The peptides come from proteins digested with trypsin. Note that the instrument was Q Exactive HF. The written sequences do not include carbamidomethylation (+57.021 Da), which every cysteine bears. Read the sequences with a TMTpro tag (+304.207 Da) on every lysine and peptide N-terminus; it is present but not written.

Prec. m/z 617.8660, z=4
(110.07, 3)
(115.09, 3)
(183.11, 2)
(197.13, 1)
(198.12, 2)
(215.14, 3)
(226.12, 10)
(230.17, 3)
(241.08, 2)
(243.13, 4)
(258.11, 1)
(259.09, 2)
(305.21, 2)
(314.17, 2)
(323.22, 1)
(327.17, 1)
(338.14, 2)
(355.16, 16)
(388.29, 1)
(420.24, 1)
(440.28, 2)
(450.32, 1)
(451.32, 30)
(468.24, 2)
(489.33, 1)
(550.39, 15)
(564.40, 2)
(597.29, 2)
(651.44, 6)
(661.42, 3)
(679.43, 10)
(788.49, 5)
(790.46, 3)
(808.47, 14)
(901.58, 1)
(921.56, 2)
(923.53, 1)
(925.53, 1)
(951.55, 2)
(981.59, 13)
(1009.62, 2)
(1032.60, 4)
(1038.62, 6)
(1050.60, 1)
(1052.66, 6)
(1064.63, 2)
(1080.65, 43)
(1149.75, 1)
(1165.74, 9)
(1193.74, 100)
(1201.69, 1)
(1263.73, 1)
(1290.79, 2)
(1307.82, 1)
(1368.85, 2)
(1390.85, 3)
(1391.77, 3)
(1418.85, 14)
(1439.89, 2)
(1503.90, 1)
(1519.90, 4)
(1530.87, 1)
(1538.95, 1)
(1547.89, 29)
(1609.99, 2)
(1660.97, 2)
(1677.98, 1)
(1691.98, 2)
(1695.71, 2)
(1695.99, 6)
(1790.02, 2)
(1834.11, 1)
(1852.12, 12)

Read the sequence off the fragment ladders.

Precursor: m/z 617.8660; charge: 4+; neutral mass: 2467.435 Da.

y ladder (C-terminus first), start = water + proton (19.018):
y1 451.32: +432.30 = K(+304.21)
y2 550.39: +99.07 = V
y3 679.43: +129.04 = E
y4 808.47: +129.04 = E
y5 921.56: +113.09 = L/I
y6 1050.60: +129.04 = E
The last y ion falls 1417.84 short of MH+, which corresponds to an unassigned stretch

The b series goes from the N-terminus, and its starting value is a proton (1.007):
b1 420.24: +419.23 = D with the terminal +304.21
b3 981.59: +561.35 = a gap that may be E + K(+304.21) (this step gives no order)
b4 1080.65: +99.06 = V
b5 1193.74: +113.09 = L/I
b6 1290.79: +97.05 = P
b7 1418.85: +128.06 = Q
b8 1547.89: +129.04 = E
b9 1660.97: +113.08 = L/I
b10 1790.02: +129.05 = E
Whole peptide (MH+, less water) minus the last b ion: 660.41 = an unassigned stretch

Partial sequence: D(561.35 Da)VLPQELEEVK. Mass does not tell L from I, so L stands for either.

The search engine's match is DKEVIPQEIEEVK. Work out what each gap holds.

Gap 561.35 -> K(+304.21)E (561.345)
Calculated mass 2467.436 Da; observed 2467.435 Da.

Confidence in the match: 0.99
Labelled peaks: {"198.12": "internal-PQ-CO", "215.14": "internal-EI-CO", "226.12": "internal-PQ", "241.08": "internal-EE-H2O", "243.13": "internal-EI", "258.11": "internal-QE", "259.09": "internal-EE", "305.21": "whole tag", "355.16": "internal-PQE", "420.24": "b1", "451.32": "y1", "468.24": "internal-IPQE", "550.39": "y2", "597.29": "internal-PQEIE", "661.42": "y3-H2O", "679.43": "y3", "790.46": "y4-H2O", "808.47": "y4", "921.56": "y5", "981.59": "b3", "1032.60": "y6-H2O", "1050.60": "y6", "1052.66": "a4", "1080.65": "b4", "1165.74": "a5", "1193.74": "b5", "1290.79": "b6", "1390.85": "a7", "1418.85": "b7", "1519.90": "a8", "1530.87": "b8-NH3", "1547.89": "b8", "1660.97": "b9", "1790.02": "b10"}